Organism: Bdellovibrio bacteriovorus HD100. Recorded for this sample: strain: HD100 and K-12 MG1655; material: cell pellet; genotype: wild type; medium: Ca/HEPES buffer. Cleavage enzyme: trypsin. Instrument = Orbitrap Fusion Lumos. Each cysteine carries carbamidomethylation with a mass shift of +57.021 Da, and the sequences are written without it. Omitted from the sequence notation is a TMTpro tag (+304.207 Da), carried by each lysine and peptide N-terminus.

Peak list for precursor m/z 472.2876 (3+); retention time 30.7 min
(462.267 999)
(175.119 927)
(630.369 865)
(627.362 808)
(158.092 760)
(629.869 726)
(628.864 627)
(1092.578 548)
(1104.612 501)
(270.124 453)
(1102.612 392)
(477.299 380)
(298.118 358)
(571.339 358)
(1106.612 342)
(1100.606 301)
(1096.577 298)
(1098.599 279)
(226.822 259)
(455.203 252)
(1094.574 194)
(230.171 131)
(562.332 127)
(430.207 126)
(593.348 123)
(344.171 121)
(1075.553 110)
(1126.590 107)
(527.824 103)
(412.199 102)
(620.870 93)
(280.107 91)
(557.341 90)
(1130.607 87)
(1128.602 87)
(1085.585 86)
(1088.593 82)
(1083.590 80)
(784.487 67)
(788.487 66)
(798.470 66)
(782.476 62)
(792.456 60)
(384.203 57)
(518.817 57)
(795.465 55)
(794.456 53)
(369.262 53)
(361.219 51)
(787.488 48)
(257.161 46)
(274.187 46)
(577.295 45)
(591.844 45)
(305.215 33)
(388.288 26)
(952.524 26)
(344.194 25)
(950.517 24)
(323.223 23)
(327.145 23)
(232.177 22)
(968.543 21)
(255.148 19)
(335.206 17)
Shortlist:
  KTDTSVR [very high]
Formula: C48[13C]14H109N13[15N]4O19
Calculated monoisotopic mass: 1413.8437 Da
Error: -1.9 ppm
Matched intensity: 30%
Bond coverage: 6 of 6
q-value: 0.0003
Species: Bdellovibrio bacteriovorus
Observed mass: 1413.841 Da
Order not shown by the fragments: none
Assignments:
mz,ion
158.092,y1-NH3
175.119,y1
257.161,y2-NH3
274.187,y2
305.215,intact tag
344.194,y3-NH3
361.219,y3
369.262,b1++
462.267,y4
477.299,b3++
518.817,b4-H2O++
527.824,b4++
562.332,b5-H2O++
571.339,b5++
577.295,y5
620.870,b6++